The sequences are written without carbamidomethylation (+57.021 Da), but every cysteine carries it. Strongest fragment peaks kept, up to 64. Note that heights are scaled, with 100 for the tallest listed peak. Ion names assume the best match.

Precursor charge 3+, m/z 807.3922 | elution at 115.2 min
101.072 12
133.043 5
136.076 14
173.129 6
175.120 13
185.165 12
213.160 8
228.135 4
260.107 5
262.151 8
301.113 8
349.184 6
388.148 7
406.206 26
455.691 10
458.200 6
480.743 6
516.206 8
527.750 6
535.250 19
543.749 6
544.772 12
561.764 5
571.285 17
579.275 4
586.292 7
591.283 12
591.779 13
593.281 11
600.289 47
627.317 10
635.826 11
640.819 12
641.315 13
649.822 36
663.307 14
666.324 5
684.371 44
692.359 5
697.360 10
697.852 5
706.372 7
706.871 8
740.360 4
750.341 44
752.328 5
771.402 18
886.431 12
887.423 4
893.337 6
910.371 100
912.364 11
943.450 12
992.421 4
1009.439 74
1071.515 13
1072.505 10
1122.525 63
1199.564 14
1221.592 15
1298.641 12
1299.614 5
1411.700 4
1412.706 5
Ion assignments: 175.120 y(1) | 262.151 y(2) | 349.184 y(3) | 406.206 y(4) | 535.250 y(5) | 663.307 y(6) | 750.341 y(7) | 910.371 y(8) | 455.691 y(8) 2+ | 1009.439 y(9) | 1122.525 y(10) | 561.764 y(10) 2+ | 1221.592 y(11) | 458.200 b(4) | 571.285 b(5) | 684.371 b(6) | 771.402 b(7) | 886.431 b(8) | 943.450 b(9) | 1071.515 b(10) | 1199.564 b(11) | 600.289 b(11) 2+ | 1298.641 b(12) | 649.822 b(12) 2+ | 706.372 b(13) 2+ | 893.337 y(8)-NH3 | 992.421 y(9)-NH3 | 666.324 y(12)-H2O 2+ | 527.750 b(10)-NH3 2+ | 591.283 b(11)-H2O 2+ | 591.779 b(11)-NH3 2+ | 640.819 b(12)-H2O 2+ | 641.315 b(12)-NH3 2+ | 697.360 b(13)-H2O 2+ | 697.852 b(13)-NH3 2+ | 185.165 internal-VL-CO | 213.160 internal-VL | 228.135 internal-QV | 260.107 internal-VC | 301.113 internal-N[Deamidated]GQ | 388.148 internal-SN[Deamidated]GQ | 101.072 imm(Q) | 133.043 imm(C(cam)) | 706.871 b(13) 2+ M+1
Candidates:
#1 GERDILSN[Deamidated]GQQVLVCSQEGSSR | confident
Mods: deamidation on N8
Calculated mass: 2419.1398 Da
Precursor mass error: +6.2 ppm
Explained intensity: 84%
Bonds covered: 18 of 21
Protein match: ATP-dependent (S)-NAD(P)H-hydrate dehydratase (NAXD, Q8IW45)
Residues: 247-268
Protein's organism: Homo sapiens

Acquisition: Taxon: Homo sapiens. Sample details: material: colorectal tissue, microdissected cells (FFPE); clinical group: adenoma. The digestion used trypsin. Which fragmentation method? HCD.